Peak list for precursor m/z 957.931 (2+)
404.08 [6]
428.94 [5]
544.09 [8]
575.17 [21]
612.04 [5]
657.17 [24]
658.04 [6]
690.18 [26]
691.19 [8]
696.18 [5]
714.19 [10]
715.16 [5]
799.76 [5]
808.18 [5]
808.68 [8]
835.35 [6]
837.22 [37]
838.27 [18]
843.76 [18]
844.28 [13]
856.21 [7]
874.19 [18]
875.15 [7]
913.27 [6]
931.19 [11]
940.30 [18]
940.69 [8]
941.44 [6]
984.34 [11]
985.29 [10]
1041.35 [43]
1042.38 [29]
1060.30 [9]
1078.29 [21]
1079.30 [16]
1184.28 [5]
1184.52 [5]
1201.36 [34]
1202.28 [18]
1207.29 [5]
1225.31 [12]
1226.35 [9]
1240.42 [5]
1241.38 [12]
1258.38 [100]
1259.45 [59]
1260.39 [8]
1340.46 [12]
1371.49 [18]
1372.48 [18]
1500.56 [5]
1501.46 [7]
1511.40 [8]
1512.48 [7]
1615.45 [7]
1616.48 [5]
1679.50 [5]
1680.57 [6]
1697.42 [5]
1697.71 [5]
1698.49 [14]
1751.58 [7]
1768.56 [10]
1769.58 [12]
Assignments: y4 at 404.08, y6 at 575.17, y7 at 690.18, y8 at 837.22, y9 at 984.34, y10 at 1041.35, y11 at 1201.36, y12 at 1258.38, y13 at 1371.49, y14 at 1500.56, y15 at 1615.45, y15^2+ at 808.68, y16^2+ at 843.76, b5 at 544.09, b6 at 657.17, b7 at 714.19, b8 at 874.19, b9 at 931.19, b10 at 1078.29, b11 at 1225.31, b12 at 1340.46, b14 at 1511.40, b16 at 1697.42, b17 at 1768.56, y11-NH3 at 1184.28, y12-H2O at 1240.42, y12-NH3 at 1241.38, b7-H2O at 696.18, b8-H2O at 856.21, b9-H2O at 913.27, b10-H2O at 1060.30, b11-H2O at 1207.29, b16-H2O at 1679.50, b16-NH3 at 1680.57, b17-NH3 at 1751.58, b6 iso1 at 658.04, y7 iso1 at 691.19, b7 iso1 at 715.16, y8 iso1 at 838.27, b8 iso1 at 875.15, y10 iso1 at 1042.38, b10 iso1 at 1079.30, y11 iso1 at 1202.28, b11 iso1 at 1226.35, y12 iso1 at 1259.45, y13 iso1 at 1372.48, b14 iso1 at 1512.48, y15 iso1 at 1616.48, b17 iso1 at 1769.58
Possible identities:
1. DLADELGC(cam)GFFDGNSVAK (confidence 0.99)
Calculated mass: 1913.8465 Da; Bond coverage: 14 of 17; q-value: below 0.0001; Observed mass: 1913.847 Da

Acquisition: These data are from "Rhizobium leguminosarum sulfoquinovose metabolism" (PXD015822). Taxonomy: Rhizobium cf. leguminosarum. Sample conditions: material: whole cell lysate; treatment: sulfoquinovose. Digestion: trypsin. Setup: LTQ Orbitrap Elite, CID. Expect fragment mass errors of up to 0.5 m/z.